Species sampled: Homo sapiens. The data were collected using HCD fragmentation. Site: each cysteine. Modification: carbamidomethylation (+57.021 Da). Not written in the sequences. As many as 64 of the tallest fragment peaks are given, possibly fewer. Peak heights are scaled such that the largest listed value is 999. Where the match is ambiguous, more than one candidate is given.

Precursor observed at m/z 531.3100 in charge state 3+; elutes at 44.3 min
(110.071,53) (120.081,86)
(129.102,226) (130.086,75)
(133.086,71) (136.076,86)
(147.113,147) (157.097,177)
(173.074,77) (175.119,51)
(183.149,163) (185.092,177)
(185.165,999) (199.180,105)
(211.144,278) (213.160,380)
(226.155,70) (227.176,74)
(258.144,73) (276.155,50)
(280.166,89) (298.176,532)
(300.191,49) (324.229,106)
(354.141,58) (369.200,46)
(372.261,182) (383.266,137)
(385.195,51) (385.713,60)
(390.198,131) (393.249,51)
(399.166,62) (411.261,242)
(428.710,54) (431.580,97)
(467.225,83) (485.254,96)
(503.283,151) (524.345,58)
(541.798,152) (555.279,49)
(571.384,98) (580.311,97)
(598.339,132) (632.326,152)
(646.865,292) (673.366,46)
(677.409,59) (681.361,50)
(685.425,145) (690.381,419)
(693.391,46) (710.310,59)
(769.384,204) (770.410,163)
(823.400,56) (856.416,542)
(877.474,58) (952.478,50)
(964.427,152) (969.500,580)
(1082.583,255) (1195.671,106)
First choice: LVSPLIISHEINQ(deam)K
Chance of being right: 0.95
Competing matches: nothing close
Precursor error: +6.3 ppm; Intensity explained: 79%; Bonds covered: 12 of 13; Species: Homo sapiens
Ion assignments:
110.07 → imm(H)
129.10 → y_1-H2O
130.09 → y_1-NH3
147.11 → y_1
157.10 → SP-CO internal
183.15 → PL-CO internal
185.09 → SP internal
185.17 → a_2
199.18 → LI-CO internal
211.14 → PL internal
213.16 → b_2
227.18 → LI internal
258.14 → y_2-H2O
276.16 → y_2
280.17 → SPL-H2O internal
298.18 → SPL internal
300.19 → b_3
324.23 → PLI internal
354.14 → SHE internal
385.20 → y_6^2+
390.20 → y_3
411.26 → SPLI internal
428.71 → y_7^2+
431.58 → y_11^3+
467.23 → ISHE internal
485.25 → y_8^2+
503.28 → y_4
524.35 → PLIIS internal
541.80 → y_9^2+
598.34 → y_10^2+
632.33 → y_5
646.87 → y_11^2+
690.38 → y_12^2+
769.38 → y_6
856.42 → y_7
952.48 → y_8-NH3
969.50 → y_8
1082.58 → y_9
1195.67 → y_10